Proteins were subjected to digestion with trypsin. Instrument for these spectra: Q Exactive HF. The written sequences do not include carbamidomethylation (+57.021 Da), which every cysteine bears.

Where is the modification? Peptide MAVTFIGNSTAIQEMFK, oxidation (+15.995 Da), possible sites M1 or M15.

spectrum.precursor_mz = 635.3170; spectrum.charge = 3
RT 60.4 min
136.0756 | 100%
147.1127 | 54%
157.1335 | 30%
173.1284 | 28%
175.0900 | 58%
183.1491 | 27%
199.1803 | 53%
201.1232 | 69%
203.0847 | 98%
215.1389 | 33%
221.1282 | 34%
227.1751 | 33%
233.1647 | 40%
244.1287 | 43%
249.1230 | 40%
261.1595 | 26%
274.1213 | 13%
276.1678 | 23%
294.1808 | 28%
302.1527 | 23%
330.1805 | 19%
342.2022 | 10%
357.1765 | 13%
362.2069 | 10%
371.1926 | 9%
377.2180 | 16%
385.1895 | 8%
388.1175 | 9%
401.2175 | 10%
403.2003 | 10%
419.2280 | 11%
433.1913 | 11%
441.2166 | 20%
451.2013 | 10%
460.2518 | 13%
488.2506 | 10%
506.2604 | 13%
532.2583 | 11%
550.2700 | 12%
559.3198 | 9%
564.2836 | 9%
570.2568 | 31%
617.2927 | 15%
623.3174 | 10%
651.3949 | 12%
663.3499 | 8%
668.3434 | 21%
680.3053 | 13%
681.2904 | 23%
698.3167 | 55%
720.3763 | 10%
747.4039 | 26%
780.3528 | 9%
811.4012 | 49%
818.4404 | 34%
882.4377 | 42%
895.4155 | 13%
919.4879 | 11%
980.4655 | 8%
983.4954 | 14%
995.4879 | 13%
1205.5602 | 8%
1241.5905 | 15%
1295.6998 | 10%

Localization to M15 is in line with b2 at 203.0847, y5 at 698.3167 and y6 at 811.4012; localization to M1 is not. Site = M15; peptide = MAVTFIGNSTAIQEM(+15.99)FK.

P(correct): 99%
Assigned peaks: {"y1": 147.1127, "a2": 175.0900, "b2": 203.0847, "y2-H2O": 276.1678, "y2": 294.1808, "b3": 302.1527, "internal TFI": 362.2069, "internal IQE": 371.1926, "y3-CH4SO": 377.2180, "b4-H2O": 385.1895, "b4": 403.2003, "internal AVTF": 419.2280, "y3": 441.2166, "y4-CH4SO": 506.2604, "b5-H2O": 532.2583, "b5": 550.2700, "y4": 570.2568, "b6": 663.3499, "y5-H2O": 680.3053, "y5-NH3": 681.2904, "y5": 698.3167, "b7": 720.3763, "y6-CH4SO": 747.4039, "y6": 811.4012, "y7-CH4SO": 818.4404, "y7": 882.4377, "y8-CH4SO": 919.4879, "y11": 1241.5905}